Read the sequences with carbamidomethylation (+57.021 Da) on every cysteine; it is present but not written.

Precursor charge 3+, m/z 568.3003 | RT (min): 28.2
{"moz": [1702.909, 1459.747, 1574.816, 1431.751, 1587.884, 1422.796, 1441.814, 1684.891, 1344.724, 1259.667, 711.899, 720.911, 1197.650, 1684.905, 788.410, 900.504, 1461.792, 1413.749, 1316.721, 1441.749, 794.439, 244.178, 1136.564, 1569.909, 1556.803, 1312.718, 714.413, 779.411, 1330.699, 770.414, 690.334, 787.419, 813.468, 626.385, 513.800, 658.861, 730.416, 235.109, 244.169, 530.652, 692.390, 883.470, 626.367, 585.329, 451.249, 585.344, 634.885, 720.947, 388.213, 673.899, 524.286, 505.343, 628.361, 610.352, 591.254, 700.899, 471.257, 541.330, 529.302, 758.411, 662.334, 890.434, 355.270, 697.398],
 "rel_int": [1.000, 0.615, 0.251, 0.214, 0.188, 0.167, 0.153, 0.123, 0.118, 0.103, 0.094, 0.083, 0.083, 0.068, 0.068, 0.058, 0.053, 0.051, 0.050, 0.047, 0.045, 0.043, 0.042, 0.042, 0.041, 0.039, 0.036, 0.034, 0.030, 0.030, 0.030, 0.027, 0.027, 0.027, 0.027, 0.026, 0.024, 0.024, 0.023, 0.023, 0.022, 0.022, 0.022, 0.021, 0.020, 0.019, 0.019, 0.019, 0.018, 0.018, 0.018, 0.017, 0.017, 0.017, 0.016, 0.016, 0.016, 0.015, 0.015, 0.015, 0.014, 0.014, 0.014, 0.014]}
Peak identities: precursor (1702.909); b13 (1459.747); a13 (1431.751); y14 (1587.884); y13-18 (1422.796); b11 (1259.667); y13-18^2 (711.899); y13^2 (720.911); y8 (900.504); b13-18 (1441.749); y14^2 (794.439); b14 (1556.803); b12-18 (1312.718); b12 (1330.699); b6 (690.334); y7 (813.468); a2 (235.109); y2 (244.169); y12^2 (692.390); y8-17 (883.470); y11-17^2 (626.367); y11^2 (634.885); b5 (591.254); a6 (662.334); b8 (890.434)
Best candidate: DFGDRVISVNRAEPK, 0.99
Mods: none; Elemental formula: C73H119N23O24; Precursor mass error: -0.4 ppm; Bond coverage: 12 of 14; Precursor neutral mass: 1701.879 Da; Order not fixed by the main ion series: V9-R11

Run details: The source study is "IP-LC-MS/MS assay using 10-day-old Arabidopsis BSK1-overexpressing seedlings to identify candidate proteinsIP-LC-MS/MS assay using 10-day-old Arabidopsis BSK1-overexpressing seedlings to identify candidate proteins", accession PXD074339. The material is from Arabidopsis thaliana. The sample: material: seedlings; time: 10 days; extract: anti-GFP immunoprecipitation. Enzyme used for proteolysis: trypsin. Peptides were fragmented with CID and the spectra were recorded on timsTOF Pro.